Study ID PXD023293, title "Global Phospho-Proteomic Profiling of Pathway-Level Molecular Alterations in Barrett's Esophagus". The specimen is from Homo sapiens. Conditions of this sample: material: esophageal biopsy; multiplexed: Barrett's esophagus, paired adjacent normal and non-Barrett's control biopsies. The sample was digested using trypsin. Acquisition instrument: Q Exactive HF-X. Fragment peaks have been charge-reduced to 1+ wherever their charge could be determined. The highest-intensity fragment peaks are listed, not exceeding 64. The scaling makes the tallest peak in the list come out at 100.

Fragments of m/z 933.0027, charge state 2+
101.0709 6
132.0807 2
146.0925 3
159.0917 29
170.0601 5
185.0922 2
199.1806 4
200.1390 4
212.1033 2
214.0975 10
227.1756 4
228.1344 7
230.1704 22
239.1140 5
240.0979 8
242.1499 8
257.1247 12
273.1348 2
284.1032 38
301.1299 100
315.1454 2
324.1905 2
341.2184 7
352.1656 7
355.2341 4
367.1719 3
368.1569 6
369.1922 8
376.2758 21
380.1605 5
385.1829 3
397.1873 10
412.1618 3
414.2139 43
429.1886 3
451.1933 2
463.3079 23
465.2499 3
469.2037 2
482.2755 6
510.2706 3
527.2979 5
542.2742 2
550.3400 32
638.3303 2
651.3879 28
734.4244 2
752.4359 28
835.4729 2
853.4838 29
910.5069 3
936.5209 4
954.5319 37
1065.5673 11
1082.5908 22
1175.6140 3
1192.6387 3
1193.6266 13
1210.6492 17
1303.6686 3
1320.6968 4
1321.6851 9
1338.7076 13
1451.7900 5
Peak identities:
mz,ion
101.0709,immonium Q
159.0917,immonium W
199.1806,internal LL-CO
200.1390,internal NL-CO
227.1756,internal LL
228.1344,internal NL
230.1704,tag ion
242.1499,internal LQ
257.1247,internal QQ
273.1348,a(2)
284.1032,b(2)-NH3
301.1299,b(2)
341.2184,internal NLL
355.2341,internal LLQ
376.2758,y(1)
385.1829,internal QQQ
397.1873,b(3)-NH3
414.2139,b(3)
463.3079,y(2)
510.2706,b(4)-NH3
527.2979,b(4)
550.3400,y(3)
638.3303,b(5)-NH3
651.3879,y(4)
734.4244,y(5)-H2O
752.4359,y(5)
835.4729,y(6)-H2O
853.4838,y(6)
936.5209,y(7)-H2O
954.5319,y(7)
1065.5673,y(8)-NH3
1082.5908,y(8)
1192.6387,y(9)-H2O
1193.6266,y(9)-NH3
1210.6492,y(9)
1320.6968,y(10)-H2O
1321.6851,y(10)-NH3
1338.7076,y(10)
1451.7900,y(11)
Matches: {"WNLLQQQTTTTSSK[TMT6plex]": 0.99}
Chemical formula: C78[13C]4H134N21[15N]O27; Precursor mass error: +0.8 ppm; Backbone bonds with an ion: 12 of 13; Neutral mass: 1863.991 Da